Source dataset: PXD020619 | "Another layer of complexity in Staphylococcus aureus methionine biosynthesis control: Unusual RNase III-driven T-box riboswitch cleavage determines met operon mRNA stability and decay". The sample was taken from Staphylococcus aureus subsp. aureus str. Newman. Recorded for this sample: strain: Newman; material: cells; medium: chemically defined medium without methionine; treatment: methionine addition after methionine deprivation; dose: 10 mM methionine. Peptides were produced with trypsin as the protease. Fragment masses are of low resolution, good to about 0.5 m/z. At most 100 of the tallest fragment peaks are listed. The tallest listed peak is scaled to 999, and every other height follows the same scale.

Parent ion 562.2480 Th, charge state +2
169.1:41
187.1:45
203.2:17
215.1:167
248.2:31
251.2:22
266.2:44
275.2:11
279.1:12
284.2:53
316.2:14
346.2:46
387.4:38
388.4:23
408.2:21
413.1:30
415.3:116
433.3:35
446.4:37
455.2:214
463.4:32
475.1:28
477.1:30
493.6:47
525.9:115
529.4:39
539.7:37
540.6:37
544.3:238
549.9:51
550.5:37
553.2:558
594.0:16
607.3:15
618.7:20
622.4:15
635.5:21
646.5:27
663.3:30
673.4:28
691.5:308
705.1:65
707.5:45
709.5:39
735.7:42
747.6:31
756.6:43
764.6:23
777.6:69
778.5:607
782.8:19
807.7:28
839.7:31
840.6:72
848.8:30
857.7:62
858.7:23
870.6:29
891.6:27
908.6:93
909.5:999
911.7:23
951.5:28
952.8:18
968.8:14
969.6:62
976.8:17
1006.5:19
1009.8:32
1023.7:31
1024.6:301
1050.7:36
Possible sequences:
  VDMSEFMEK(+8) (near certain)
Error: -0.2 ppm; Cleavages seen: 7 of 8; Organism: Staphylococcus aureus; Measured neutral mass: 1122.481 Da; Order not fixed by the main ion series: E5-F6
Peaks accounted for: b2 (215.1); y2-H2O (266.2); y2 (284.2); y3 (415.3); b4 (433.3); y7++ (455.2); b5-H2O or y4-H2O (544.3); parent-H2O++ (553.2); y5-H2O (673.4); y5 (691.5); b6 (709.5); y6 (778.5); b7 (840.6); y7-H2O (891.6); y7 (909.5); b8-H2O (951.5); b8 (969.6); y8-H2O (1006.5); y8 (1024.6)